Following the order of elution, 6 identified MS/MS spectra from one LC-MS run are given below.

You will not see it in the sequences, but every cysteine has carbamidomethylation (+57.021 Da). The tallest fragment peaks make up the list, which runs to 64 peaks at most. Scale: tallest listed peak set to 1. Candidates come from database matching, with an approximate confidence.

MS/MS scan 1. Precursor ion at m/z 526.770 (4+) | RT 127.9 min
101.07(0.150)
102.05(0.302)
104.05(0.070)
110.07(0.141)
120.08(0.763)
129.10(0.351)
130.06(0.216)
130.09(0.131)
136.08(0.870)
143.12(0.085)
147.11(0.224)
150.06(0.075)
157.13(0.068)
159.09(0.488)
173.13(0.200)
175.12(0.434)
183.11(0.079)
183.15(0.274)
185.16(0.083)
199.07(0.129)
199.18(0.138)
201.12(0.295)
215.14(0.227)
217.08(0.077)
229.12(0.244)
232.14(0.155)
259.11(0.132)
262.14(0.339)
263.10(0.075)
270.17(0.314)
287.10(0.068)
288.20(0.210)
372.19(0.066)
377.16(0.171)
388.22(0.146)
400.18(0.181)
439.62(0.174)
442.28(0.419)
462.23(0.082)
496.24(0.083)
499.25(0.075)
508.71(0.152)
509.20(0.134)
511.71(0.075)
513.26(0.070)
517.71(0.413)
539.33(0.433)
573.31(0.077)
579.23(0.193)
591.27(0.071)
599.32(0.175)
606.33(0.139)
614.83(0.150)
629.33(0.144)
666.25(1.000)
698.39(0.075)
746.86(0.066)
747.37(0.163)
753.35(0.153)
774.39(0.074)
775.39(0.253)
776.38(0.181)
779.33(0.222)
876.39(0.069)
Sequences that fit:
  IDGNLVVRPYTPISSDDDK | 0.99
Monoisotopic mass: 2103.0484 Da; Matched intensity: 37%
Annotated peaks:
101.07(0.150) (unassigned)
102.05(0.302) (unassigned)
104.05(0.070) (unassigned)
110.07(0.141) (unassigned)
120.08(0.763) (unassigned)
129.10(0.351) (y1-H2O)
130.06(0.216) (unassigned)
130.09(0.131) (y1-NH3)
136.08(0.870) (Y immonium)
143.12(0.085) (unassigned)
147.11(0.224) (y1)
150.06(0.075) (unassigned)
157.13(0.068) (unassigned)
159.09(0.488) (unassigned)
173.13(0.200) (unassigned)
175.12(0.434) (unassigned)
183.11(0.079) (unassigned)
183.15(0.274) (unassigned)
185.16(0.083) (unassigned)
199.07(0.129) (unassigned)
199.18(0.138) (unassigned)
201.12(0.295) (a2)
215.14(0.227) (unassigned)
217.08(0.077) (unassigned)
229.12(0.244) (b2)
232.14(0.155) (unassigned)
259.11(0.132) (unassigned)
262.14(0.339) (y2)
263.10(0.075) (unassigned)
270.17(0.314) (unassigned)
287.10(0.068) (internal-DGN)
288.20(0.210) (unassigned)
372.19(0.066) (a4)
377.16(0.171) (y3)
388.22(0.146) (unassigned)
400.18(0.181) (b4)
439.62(0.174) (unassigned)
442.28(0.419) (unassigned)
462.23(0.082) (unassigned)
496.24(0.083) (b5-NH3)
499.25(0.075) (unassigned)
508.71(0.152) (unassigned)
509.20(0.134) (unassigned)
511.71(0.075) (unassigned)
513.26(0.070) (b5)
517.71(0.413) (unassigned)
539.33(0.433) (unassigned)
573.31(0.077) (unassigned)
579.23(0.193) (y5)
591.27(0.071) (unassigned)
599.32(0.175) (unassigned)
606.33(0.139) (b11-NH3^2+)
614.83(0.150) (b11^2+)
629.33(0.144) (unassigned)
666.25(1.000) (y6)
698.39(0.075) (unassigned)
746.86(0.066) (y13^2+)
747.37(0.163) (unassigned)
753.35(0.153) (unassigned)
774.39(0.074) (unassigned)
775.39(0.253) (unassigned)
776.38(0.181) (unassigned)
779.33(0.222) (y7)
876.39(0.069) (y8)

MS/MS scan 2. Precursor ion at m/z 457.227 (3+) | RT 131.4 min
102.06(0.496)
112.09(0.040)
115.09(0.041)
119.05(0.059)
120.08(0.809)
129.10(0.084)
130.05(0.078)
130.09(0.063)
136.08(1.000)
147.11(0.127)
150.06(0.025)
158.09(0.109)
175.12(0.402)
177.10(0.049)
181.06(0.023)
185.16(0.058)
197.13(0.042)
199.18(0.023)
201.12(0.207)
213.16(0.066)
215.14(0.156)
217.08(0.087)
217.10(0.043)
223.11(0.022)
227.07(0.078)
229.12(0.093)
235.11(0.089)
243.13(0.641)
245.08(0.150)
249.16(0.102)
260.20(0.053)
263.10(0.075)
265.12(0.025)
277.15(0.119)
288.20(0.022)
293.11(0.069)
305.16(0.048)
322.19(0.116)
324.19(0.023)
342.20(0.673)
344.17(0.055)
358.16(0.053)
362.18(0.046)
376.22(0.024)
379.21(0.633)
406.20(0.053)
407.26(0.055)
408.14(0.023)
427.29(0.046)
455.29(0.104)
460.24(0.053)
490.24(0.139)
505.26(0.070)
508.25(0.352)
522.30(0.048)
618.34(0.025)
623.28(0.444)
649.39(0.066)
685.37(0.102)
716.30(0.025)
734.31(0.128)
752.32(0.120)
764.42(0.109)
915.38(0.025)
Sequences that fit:
  IEVLYEDEGFR | 0.99
Monoisotopic mass: 1368.6561 Da; Matched intensity: 84%
Annotated peaks:
102.06(0.496) (E immonium)
112.09(0.040) (R-NH3 immonium)
115.09(0.041) (unassigned)
119.05(0.059) (unassigned)
120.08(0.809) (F immonium)
129.10(0.084) (unassigned)
130.05(0.078) (unassigned)
130.09(0.063) (unassigned)
136.08(1.000) (Y immonium)
147.11(0.127) (unassigned)
150.06(0.025) (unassigned)
158.09(0.109) (y1-NH3)
175.12(0.402) (y1)
177.10(0.049) (unassigned)
181.06(0.023) (unassigned)
185.16(0.058) (internal-VL-CO)
197.13(0.042) (unassigned)
199.18(0.023) (unassigned)
201.12(0.207) (internal-EV-CO)
213.16(0.066) (internal-VL)
215.14(0.156) (a2)
217.08(0.087) (internal-ED-CO)
217.10(0.043) (unassigned)
223.11(0.022) (unassigned)
227.07(0.078) (internal-ED-H2O)
229.12(0.093) (internal-EV)
235.11(0.089) (unassigned)
243.13(0.641) (b2)
245.08(0.150) (internal-ED)
249.16(0.102) (internal-LY-CO)
260.20(0.053) (unassigned)
263.10(0.075) (unassigned)
265.12(0.025) (internal-YE-CO)
277.15(0.119) (internal-LY)
288.20(0.022) (unassigned)
293.11(0.069) (internal-YE)
305.16(0.048) (y2-NH3)
322.19(0.116) (y2)
324.19(0.023) (b3-H2O)
342.20(0.673) (b3)
344.17(0.055) (unassigned)
358.16(0.053) (unassigned)
362.18(0.046) (y3-NH3)
376.22(0.024) (internal-VLY)
379.21(0.633) (y3)
406.20(0.053) (internal-LYE)
407.26(0.055) (unassigned)
408.14(0.023) (internal-YED)
427.29(0.046) (a4)
455.29(0.104) (b4)
460.24(0.053) (unassigned)
490.24(0.139) (y4-H2O)
505.26(0.070) (internal-EVLY)
508.25(0.352) (y4)
522.30(0.048) (unassigned)
618.34(0.025) (b5)
623.28(0.444) (y5)
649.39(0.066) (unassigned)
685.37(0.102) (unassigned)
716.30(0.025) (unassigned)
734.31(0.128) (y6-H2O)
752.32(0.120) (y6)
764.42(0.109) (unassigned)
915.38(0.025) (y7)

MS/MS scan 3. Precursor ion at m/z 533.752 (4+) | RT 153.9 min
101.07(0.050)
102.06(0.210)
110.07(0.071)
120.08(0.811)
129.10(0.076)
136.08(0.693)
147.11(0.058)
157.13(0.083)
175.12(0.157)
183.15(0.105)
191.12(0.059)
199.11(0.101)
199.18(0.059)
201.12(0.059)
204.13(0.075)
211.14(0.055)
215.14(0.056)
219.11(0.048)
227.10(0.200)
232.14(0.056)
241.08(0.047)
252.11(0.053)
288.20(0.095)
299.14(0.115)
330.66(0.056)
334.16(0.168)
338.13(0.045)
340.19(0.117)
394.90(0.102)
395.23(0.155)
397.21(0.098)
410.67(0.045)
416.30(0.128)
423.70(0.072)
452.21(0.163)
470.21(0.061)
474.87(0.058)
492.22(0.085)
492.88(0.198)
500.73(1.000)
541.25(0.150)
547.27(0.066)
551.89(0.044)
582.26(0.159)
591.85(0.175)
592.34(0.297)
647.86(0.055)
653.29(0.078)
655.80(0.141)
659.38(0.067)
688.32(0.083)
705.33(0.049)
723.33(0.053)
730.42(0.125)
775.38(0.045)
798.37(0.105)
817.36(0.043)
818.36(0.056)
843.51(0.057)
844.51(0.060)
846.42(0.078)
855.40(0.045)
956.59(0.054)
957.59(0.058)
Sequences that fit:
  YYPLGEVFYPGPECERR | 0.99
Monoisotopic mass: 2130.9833 Da; Matched intensity: 56%
Annotated peaks:
101.07(0.050) (unassigned)
102.06(0.210) (E immonium)
110.07(0.071) (unassigned)
120.08(0.811) (F immonium)
129.10(0.076) (unassigned)
136.08(0.693) (Y immonium)
147.11(0.058) (unassigned)
157.13(0.083) (unassigned)
175.12(0.157) (y1)
183.15(0.105) (internal-PL-CO)
191.12(0.059) (unassigned)
199.11(0.101) (internal-PE-CO)
199.18(0.059) (unassigned)
201.12(0.059) (unassigned)
204.13(0.075) (unassigned)
211.14(0.055) (internal-PL)
215.14(0.056) (unassigned)
219.11(0.048) (unassigned)
227.10(0.200) (internal-PE)
232.14(0.056) (unassigned)
241.08(0.047) (unassigned)
252.11(0.053) (unassigned)
288.20(0.095) (unassigned)
299.14(0.115) (a2)
330.66(0.056) (unassigned)
334.16(0.168) (y8^3+)
338.13(0.045) (unassigned)
340.19(0.117) (unassigned)
394.90(0.102) (unassigned)
395.23(0.155) (unassigned)
397.21(0.098) (internal-PLGE)
410.67(0.045) (unassigned)
416.30(0.128) (unassigned)
423.70(0.072) (y6^2+)
452.21(0.163) (y7^2+)
470.21(0.061) (unassigned)
474.87(0.058) (unassigned)
492.22(0.085) (y8-NH3^2+)
492.88(0.198) (unassigned)
500.73(1.000) (y8^2+)
541.25(0.150) (unassigned)
547.27(0.066) (unassigned)
551.89(0.044) (unassigned)
582.26(0.159) (y9^2+)
591.85(0.175) (unassigned)
592.34(0.297) (unassigned)
647.86(0.055) (unassigned)
653.29(0.078) (unassigned)
655.80(0.141) (y10^2+)
659.38(0.067) (unassigned)
688.32(0.083) (unassigned)
705.33(0.049) (y11^2+)
723.33(0.053) (b6)
730.42(0.125) (unassigned)
775.38(0.045) (unassigned)
798.37(0.105) (y13^2+)
817.36(0.043) (unassigned)
818.36(0.056) (unassigned)
843.51(0.057) (unassigned)
844.51(0.060) (unassigned)
846.42(0.078) (unassigned)
855.40(0.045) (unassigned)
956.59(0.054) (unassigned)
957.59(0.058) (unassigned)

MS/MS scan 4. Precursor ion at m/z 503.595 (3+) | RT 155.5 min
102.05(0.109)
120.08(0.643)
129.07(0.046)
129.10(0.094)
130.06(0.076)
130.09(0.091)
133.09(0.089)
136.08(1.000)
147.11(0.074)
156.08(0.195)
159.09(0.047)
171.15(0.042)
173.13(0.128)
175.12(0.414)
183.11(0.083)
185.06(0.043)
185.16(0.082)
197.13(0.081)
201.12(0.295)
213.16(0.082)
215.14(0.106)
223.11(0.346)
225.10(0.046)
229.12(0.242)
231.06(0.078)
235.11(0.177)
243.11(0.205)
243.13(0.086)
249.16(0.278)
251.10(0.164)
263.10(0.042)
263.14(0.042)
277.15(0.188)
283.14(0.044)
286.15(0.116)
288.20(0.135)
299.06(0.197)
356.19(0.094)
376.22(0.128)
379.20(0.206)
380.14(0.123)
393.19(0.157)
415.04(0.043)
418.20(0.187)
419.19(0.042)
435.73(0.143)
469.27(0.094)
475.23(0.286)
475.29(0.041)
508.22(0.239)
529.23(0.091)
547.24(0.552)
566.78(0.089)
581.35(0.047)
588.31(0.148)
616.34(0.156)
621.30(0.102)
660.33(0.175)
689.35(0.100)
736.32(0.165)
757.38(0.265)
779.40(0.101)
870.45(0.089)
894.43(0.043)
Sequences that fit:
  YLVVYNPLEQDR | 0.99
Monoisotopic mass: 1507.7671 Da; Matched intensity: 36%
Annotated peaks:
102.05(0.109) (E immonium)
120.08(0.643) (unassigned)
129.07(0.046) (unassigned)
129.10(0.094) (unassigned)
130.06(0.076) (unassigned)
130.09(0.091) (unassigned)
133.09(0.089) (unassigned)
136.08(1.000) (Y immonium)
147.11(0.074) (unassigned)
156.08(0.195) (unassigned)
159.09(0.047) (unassigned)
171.15(0.042) (unassigned)
173.13(0.128) (unassigned)
175.12(0.414) (y1)
183.11(0.083) (unassigned)
185.06(0.043) (unassigned)
185.16(0.082) (unassigned)
197.13(0.081) (unassigned)
201.12(0.295) (unassigned)
213.16(0.082) (unassigned)
215.14(0.106) (unassigned)
223.11(0.346) (unassigned)
225.10(0.046) (unassigned)
229.12(0.242) (unassigned)
231.06(0.078) (unassigned)
235.11(0.177) (unassigned)
243.11(0.205) (unassigned)
243.13(0.086) (unassigned)
249.16(0.278) (a2)
251.10(0.164) (unassigned)
263.10(0.042) (unassigned)
263.14(0.042) (unassigned)
277.15(0.188) (b2)
283.14(0.044) (unassigned)
286.15(0.116) (unassigned)
288.20(0.135) (unassigned)
299.06(0.197) (unassigned)
356.19(0.094) (unassigned)
376.22(0.128) (b3)
379.20(0.206) (y6^2+)
380.14(0.123) (unassigned)
393.19(0.157) (unassigned)
415.04(0.043) (unassigned)
418.20(0.187) (y3)
419.19(0.042) (unassigned)
435.73(0.143) (unassigned)
469.27(0.094) (unassigned)
475.23(0.286) (unassigned)
475.29(0.041) (b4)
508.22(0.239) (unassigned)
529.23(0.091) (y4-H2O)
547.24(0.552) (y4)
566.78(0.089) (unassigned)
581.35(0.047) (unassigned)
588.31(0.148) (unassigned)
616.34(0.156) (unassigned)
621.30(0.102) (unassigned)
660.33(0.175) (y5)
689.35(0.100) (unassigned)
736.32(0.165) (unassigned)
757.38(0.265) (y6)
779.40(0.101) (unassigned)
870.45(0.089) (unassigned)
894.43(0.043) (unassigned)

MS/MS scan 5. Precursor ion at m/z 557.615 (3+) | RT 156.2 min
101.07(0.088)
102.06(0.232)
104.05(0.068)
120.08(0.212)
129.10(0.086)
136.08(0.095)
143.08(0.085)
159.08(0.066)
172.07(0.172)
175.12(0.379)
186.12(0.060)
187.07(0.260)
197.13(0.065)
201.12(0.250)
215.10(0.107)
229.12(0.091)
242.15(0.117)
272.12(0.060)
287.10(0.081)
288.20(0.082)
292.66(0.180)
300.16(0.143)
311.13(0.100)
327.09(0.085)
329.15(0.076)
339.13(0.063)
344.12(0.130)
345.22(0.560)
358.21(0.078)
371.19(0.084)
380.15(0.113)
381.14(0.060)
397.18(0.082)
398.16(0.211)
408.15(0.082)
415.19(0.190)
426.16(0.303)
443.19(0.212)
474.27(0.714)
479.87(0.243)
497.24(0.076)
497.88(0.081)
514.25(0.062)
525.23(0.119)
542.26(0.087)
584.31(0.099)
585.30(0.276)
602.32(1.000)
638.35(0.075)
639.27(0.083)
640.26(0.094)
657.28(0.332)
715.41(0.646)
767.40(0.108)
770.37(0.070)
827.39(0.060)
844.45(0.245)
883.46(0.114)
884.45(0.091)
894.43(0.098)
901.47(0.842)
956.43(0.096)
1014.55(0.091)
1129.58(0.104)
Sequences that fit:
  NGDGVVDIGELQEGLR | 0.99
Monoisotopic mass: 1669.8271 Da; Matched intensity: 81%
Annotated peaks:
101.07(0.088) (Q immonium)
102.06(0.232) (E immonium)
104.05(0.068) (unassigned)
120.08(0.212) (unassigned)
129.10(0.086) (unassigned)
136.08(0.095) (unassigned)
143.08(0.085) (unassigned)
159.08(0.066) (internal-GE-CO)
172.07(0.172) (b2)
175.12(0.379) (y1)
186.12(0.060) (unassigned)
187.07(0.260) (internal-GE)
197.13(0.065) (unassigned)
201.12(0.250) (internal-DI-CO)
215.10(0.107) (internal-VD)
229.12(0.091) (internal-DI)
242.15(0.117) (internal-LQ)
272.12(0.060) (internal-DGV)
287.10(0.081) (b3)
288.20(0.082) (y2)
292.66(0.180) (y5-H2O^2+)
300.16(0.143) (internal-IGE)
311.13(0.100) (unassigned)
327.09(0.085) (b4-NH3)
329.15(0.076) (internal-GDGV)
339.13(0.063) (unassigned)
344.12(0.130) (b4)
345.22(0.560) (y3)
358.21(0.078) (y6^2+)
371.19(0.084) (internal-ELQ)
380.15(0.113) (unassigned)
381.14(0.060) (unassigned)
397.18(0.082) (unassigned)
398.16(0.211) (unassigned)
408.15(0.082) (unassigned)
415.19(0.190) (a5)
426.16(0.303) (b5-NH3)
443.19(0.212) (b5)
474.27(0.714) (y4)
479.87(0.243) (unassigned)
497.24(0.076) (unassigned)
497.88(0.081) (unassigned)
514.25(0.062) (unassigned)
525.23(0.119) (b6-NH3)
542.26(0.087) (b6)
584.31(0.099) (y5-H2O)
585.30(0.276) (y5-NH3)
602.32(1.000) (y5)
638.35(0.075) (unassigned)
639.27(0.083) (b7-H2O)
640.26(0.094) (b7-NH3)
657.28(0.332) (b7)
715.41(0.646) (y6)
767.40(0.108) (unassigned)
770.37(0.070) (b8)
827.39(0.060) (b9)
844.45(0.245) (y7)
883.46(0.114) (y8-H2O)
884.45(0.091) (y8-NH3)
894.43(0.098) (unassigned)
901.47(0.842) (y8)
956.43(0.096) (b10)
1014.55(0.091) (y9)
1129.58(0.104) (y10)

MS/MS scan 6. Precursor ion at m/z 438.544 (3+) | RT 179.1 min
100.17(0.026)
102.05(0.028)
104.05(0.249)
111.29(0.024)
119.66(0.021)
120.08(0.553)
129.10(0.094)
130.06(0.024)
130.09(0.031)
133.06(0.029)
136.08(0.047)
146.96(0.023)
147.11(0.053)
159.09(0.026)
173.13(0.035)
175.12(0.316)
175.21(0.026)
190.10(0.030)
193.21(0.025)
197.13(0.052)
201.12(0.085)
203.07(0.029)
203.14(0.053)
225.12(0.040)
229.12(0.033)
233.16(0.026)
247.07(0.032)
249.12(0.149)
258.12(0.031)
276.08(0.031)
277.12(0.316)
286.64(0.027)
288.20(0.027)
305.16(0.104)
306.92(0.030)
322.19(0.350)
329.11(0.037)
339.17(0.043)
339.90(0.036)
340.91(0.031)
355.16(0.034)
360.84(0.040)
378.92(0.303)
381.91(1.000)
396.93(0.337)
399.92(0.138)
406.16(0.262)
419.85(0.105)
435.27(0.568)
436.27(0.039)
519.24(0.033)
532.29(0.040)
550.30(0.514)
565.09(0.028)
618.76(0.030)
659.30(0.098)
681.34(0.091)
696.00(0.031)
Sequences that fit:
  FEELNMDLFR | 0.99
Monoisotopic mass: 1312.6122 Da; Matched intensity: 54%
Annotated peaks:
100.17(0.026) (unassigned)
102.05(0.028) (E immonium)
104.05(0.249) (M immonium)
111.29(0.024) (unassigned)
119.66(0.021) (unassigned)
120.08(0.553) (F immonium)
129.10(0.094) (unassigned)
130.06(0.024) (unassigned)
130.09(0.031) (unassigned)
133.06(0.029) (unassigned)
136.08(0.047) (unassigned)
146.96(0.023) (unassigned)
147.11(0.053) (unassigned)
159.09(0.026) (unassigned)
173.13(0.035) (unassigned)
175.12(0.316) (y1)
175.21(0.026) (unassigned)
190.10(0.030) (unassigned)
193.21(0.025) (unassigned)
197.13(0.052) (unassigned)
201.12(0.085) (internal-DL-CO)
203.07(0.029) (unassigned)
203.14(0.053) (unassigned)
225.12(0.040) (unassigned)
229.12(0.033) (internal-DL)
233.16(0.026) (unassigned)
247.07(0.032) (internal-MD)
249.12(0.149) (a2)
258.12(0.031) (unassigned)
276.08(0.031) (unassigned)
277.12(0.316) (b2)
286.64(0.027) (unassigned)
288.20(0.027) (unassigned)
305.16(0.104) (y2-NH3)
306.92(0.030) (unassigned)
322.19(0.350) (y2)
329.11(0.037) (unassigned)
339.17(0.043) (unassigned)
339.90(0.036) (unassigned)
340.91(0.031) (unassigned)
355.16(0.034) (unassigned)
360.84(0.040) (unassigned)
378.92(0.303) (unassigned)
381.91(1.000) (unassigned)
396.93(0.337) (unassigned)
399.92(0.138) (unassigned)
406.16(0.262) (b3)
419.85(0.105) (unassigned)
435.27(0.568) (y3)
436.27(0.039) (unassigned)
519.24(0.033) (b4)
532.29(0.040) (y4-H2O)
550.30(0.514) (y4)
565.09(0.028) (unassigned)
618.76(0.030) (unassigned)
659.30(0.098) (unassigned)
681.34(0.091) (y5)
696.00(0.031) (unassigned)

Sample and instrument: Species: Homo sapiens. Recorded for this sample: material: colorectal tissue, microdissected cells (FFPE); clinical group: normal mucosa. Protease: trypsin. Fragmentation by HCD.